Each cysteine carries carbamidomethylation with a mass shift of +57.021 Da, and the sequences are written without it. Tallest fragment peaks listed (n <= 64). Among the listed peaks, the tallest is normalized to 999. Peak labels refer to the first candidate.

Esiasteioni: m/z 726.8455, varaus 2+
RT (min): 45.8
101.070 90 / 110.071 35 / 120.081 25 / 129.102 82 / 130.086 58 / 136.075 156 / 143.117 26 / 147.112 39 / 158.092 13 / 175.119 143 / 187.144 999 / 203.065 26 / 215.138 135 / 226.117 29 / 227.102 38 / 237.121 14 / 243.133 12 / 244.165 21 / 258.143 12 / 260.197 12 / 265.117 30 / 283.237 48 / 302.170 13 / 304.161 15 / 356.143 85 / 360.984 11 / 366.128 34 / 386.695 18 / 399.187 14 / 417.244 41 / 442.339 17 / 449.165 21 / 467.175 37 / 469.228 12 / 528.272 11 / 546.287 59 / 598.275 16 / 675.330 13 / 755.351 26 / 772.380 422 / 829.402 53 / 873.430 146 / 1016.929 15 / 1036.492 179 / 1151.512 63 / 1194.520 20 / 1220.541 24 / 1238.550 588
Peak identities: y1 (175.119), y2 (304.161), y3 (417.244), y4 (546.287), y5 (675.330), y6 (772.380), y6²⁺ (386.695), y7 (873.430), y8 (1036.492), y9 (1151.512), y10 (1238.550), b2 (215.138), b3 (302.170), y1-NH3 (158.092), y4-H2O (528.272), y6-NH3 (755.351), y10-H2O (1220.541), b4-H2O (399.187), a2 (187.144), SD internal (203.065), PE internal (227.102), YT-CO internal (237.121), EI internal (243.133), YT internal (265.117), PEE internal (356.143), SDY internal (366.128), SDYT internal (467.175), PEEI internal (469.228), immonium Y (136.075)
Peptide call: TISDYTPEEIER - 0.99
Chemical formula: C62H97N15O25
Intensity explained: 84%
Bond coverage: 10 of 11
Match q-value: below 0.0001
From protein: Elongation factor G (HMPREF9195_01723, A0AA87TE98)
Residues: 46-57
Precursor neutral mass: 1451.676 Da

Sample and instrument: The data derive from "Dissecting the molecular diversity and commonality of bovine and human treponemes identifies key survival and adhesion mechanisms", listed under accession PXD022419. Sample details: material: cell pellet. Proteins were digested with trypsin. Data acquired on Q Exactive.